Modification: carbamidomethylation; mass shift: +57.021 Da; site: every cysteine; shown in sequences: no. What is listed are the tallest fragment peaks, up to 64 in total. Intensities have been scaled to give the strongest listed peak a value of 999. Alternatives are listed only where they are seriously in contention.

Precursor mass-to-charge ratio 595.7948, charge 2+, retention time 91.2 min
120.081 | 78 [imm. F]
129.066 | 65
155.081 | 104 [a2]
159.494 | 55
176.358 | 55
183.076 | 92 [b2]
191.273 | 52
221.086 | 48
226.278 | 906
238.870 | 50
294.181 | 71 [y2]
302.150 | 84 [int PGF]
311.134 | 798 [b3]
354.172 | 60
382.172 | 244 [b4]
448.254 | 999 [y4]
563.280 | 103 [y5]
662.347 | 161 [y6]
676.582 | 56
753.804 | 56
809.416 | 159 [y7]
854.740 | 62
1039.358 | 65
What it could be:
1. [Gln->pyro-Glu]-QAQAFVDPGFK, very high, 99%
PTMs: cyclisation to pyroglutamate on the N-terminus; Calculated mass: 1189.5768 Da; Cleavages seen: 7 of 10; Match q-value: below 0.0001; From protein: Uncharacterized protein (CHLRE_16g680000v5, A8J3U9); Residues: 176-186; Taxon: Chlamydomonas reinhardtii; Measured neutral mass: 1189.575 Da; Order not shown by the fragments: Q1-A2, P8-G9, F10-K11

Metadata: The study's record names Synechocystis sp. PCC 6803 and Chlamydomonas reinhardtii. For digestion, trypsin was used. Fragmented by HCD.